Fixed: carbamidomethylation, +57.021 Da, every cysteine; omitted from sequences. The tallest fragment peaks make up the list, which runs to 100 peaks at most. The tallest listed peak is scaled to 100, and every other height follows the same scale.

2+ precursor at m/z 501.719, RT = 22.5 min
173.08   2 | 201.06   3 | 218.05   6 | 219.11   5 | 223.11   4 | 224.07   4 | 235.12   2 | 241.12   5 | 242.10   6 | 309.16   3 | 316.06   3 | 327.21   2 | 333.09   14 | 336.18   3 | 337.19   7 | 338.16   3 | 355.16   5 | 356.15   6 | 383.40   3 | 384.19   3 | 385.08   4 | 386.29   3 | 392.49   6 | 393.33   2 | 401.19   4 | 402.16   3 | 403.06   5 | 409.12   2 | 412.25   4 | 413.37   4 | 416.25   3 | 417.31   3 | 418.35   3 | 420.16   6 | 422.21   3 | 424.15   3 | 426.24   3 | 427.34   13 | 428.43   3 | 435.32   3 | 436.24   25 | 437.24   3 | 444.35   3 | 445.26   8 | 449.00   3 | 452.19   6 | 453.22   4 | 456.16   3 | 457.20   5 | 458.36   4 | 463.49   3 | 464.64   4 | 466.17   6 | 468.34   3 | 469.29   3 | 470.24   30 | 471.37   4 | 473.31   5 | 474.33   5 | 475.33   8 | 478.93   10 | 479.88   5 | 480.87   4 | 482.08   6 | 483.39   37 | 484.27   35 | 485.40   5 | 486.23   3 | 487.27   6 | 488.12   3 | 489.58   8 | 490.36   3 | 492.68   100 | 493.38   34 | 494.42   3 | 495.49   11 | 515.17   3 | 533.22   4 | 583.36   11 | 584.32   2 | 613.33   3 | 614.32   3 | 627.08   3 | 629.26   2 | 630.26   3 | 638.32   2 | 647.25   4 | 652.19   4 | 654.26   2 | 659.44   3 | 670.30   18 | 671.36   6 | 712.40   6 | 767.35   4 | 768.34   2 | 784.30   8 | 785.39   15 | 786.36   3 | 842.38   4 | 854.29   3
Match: CGDSLNHSL (prob. 99%)
Modifications: only the fixed ones
Formula: C39H63N13O16S
Explained intensity: 43%
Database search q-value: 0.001
Measured neutral mass: 1001.423 Da
Specificity: one end was not made by the enzyme
Residues whose order the peaks leave open: none
Fragment matches: 218.05 (b2), 333.09 (b3), 356.15 (y3), 420.16 (b4), 427.34 (b8-18^2), 436.24 (b8^2), 452.19 (y4-18), 470.24 (y4), 471.37 (y4 iso1), 492.68 (precursor-18^2), 515.17 (b5-18), 533.22 (b5), 583.36 (y5), 584.32 (y5 iso1), 629.26 (b6-18), 630.26 (b6-17), 647.25 (b6), 670.30 (y6), 671.36 (y6 iso1), 784.30 (b7), 785.39 (y7), 786.36 (y7 iso1), 842.38 (y8), 854.29 (b8-17)

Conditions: Experimental condition: run type: standard; material: synthetic tryptic peptide pool. Run on Orbitrap Fusion ETD, fragmented with CID. Fragment masses are of low resolution, good to about 0.5 m/z. The sample consists of synthetic peptides.